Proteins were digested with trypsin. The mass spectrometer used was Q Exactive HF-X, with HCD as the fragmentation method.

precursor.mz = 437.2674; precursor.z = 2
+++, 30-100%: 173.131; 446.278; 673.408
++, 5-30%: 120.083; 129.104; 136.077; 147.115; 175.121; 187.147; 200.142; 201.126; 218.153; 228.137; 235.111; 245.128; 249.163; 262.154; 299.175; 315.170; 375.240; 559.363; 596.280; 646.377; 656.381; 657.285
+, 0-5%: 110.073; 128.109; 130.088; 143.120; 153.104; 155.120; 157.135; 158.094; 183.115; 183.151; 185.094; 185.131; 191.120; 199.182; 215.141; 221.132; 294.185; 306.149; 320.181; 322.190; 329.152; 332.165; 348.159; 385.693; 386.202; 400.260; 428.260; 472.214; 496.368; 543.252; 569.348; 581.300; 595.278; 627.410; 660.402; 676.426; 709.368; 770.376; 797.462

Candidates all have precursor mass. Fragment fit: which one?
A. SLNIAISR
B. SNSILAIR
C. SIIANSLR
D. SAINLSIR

SLNIAISR, listed as A. b and y ions with a match: 8 for A, 1 for B, 4 for C and 3 for D.

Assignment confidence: 99%
Marked peaks: 157.135 -> internal-IA-CO, 158.094 -> y1-NH3, 173.131 -> a2, 175.121 -> y1, 183.115 -> b2-H2O, 185.131 -> internal-IA, 200.142 -> internal-LN-CO, 201.126 -> b2, 228.137 -> internal-LN, 245.128 -> y2-NH3, 262.154 -> y2, 299.175 -> internal-NIA, 315.170 -> b3, 375.240 -> y3, 428.260 -> p-H2O^2, 446.278 -> y4, 559.363 -> y5, 656.381 -> y6-NH3, 673.408 -> y6